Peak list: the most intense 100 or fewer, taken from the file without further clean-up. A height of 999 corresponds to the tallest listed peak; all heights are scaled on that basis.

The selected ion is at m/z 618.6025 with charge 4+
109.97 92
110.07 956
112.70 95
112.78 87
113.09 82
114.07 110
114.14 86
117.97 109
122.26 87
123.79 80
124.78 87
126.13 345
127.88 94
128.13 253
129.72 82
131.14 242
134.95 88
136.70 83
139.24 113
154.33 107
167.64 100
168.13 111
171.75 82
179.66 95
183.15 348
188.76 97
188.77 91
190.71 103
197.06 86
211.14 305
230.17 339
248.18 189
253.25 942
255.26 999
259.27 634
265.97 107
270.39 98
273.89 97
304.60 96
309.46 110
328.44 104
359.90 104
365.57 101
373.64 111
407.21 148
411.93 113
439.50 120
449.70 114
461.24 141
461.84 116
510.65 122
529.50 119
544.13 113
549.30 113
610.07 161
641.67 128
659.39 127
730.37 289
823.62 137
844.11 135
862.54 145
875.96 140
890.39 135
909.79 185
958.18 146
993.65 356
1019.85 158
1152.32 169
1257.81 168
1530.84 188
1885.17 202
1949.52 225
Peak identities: 110.07 -> H immonium, 126.13 -> reporter ion, 128.13 -> reporter ion, 131.14 -> reporter ion, 230.17 -> tag ion, 461.24 -> b2, 730.37 -> b5, 890.39 -> b6, 993.65 -> y4
Top candidate: (tmt)-C(cam)APTAC(cam)AHPLVAPYK(tmt)K(tmt), probability 90%
PTMs: a TMT 6/10/11-plex tag on the N-terminus, carbamidomethylation on C1, carbamidomethylation on C6, a TMT 6/10/11-plex tag on K15 and a TMT 6/10/11-plex tag on K16
Elemental formula: C103[13C]12H186N25[15N]3O27S2
Calculated mass: 2470.3797 Da
Error: +0.5 ppm
Explained intensity: 23%
Bond coverage: 4 of 15
Precursor neutral mass: 2470.381 Da
Stretches of unproven order: C1-A2, P3-A5, A7-A12, P13-K16

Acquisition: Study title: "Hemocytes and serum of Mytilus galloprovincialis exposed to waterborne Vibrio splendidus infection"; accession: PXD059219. The analysed material came from Mytilus galloprovincialis. Protein digestion was performed with trypsin. The mass spectrometer was LTQ Orbitrap Elite.